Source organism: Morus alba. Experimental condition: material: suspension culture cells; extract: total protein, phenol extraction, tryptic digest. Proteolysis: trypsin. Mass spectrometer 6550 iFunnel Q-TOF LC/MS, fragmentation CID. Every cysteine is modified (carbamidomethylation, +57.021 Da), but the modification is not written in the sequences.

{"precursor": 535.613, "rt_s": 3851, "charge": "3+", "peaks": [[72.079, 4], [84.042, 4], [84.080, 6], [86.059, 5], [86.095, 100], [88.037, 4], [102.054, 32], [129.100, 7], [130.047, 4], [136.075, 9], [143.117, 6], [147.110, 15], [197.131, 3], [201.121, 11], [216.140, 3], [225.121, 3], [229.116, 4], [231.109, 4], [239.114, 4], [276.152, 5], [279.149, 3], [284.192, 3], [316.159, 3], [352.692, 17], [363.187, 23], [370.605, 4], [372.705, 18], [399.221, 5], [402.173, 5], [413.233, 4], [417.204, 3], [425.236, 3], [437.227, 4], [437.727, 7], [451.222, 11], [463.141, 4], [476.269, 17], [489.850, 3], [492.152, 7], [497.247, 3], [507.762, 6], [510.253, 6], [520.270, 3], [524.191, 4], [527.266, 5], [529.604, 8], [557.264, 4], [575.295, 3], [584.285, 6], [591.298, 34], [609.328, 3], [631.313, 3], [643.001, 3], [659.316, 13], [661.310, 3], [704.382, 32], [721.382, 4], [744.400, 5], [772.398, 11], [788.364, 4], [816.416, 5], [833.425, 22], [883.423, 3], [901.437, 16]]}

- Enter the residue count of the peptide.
  14 residues in total.

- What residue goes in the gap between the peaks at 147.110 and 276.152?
  The two peaks differ by 129.042; this matches glutamate (E), residue mass 129.043.

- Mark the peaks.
  y1 147.11; y2 276.15; y3 363.19; y4 476.27; y5 591.30; y6 704.38; y6^2 352.69; y7 833.43; y13^2 721.38; b3 402.17; b6 659.32; b7 772.40; b8 901.44; b8^2 451.22; b9^2 507.76; y1-H2O 129.10; b5-H2O 584.29; b8-H2O 883.42; a6 631.31; a7 744.40; precursor-H2O^3 529.60; internal SL 201.12; internal LD 229.12; internal TH 239.11; imm(K-NH3) 84.08; imm(L/I) 86.10; imm(E) 102.05; imm(Y) 136.08

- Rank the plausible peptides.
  {"YTHSLGLELDLSEK": "high"}

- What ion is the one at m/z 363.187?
  The signal at m/z 363.187 corresponds to y3, namely the last 3 residues (SEK), charge 1+.

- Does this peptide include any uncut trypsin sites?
  None present.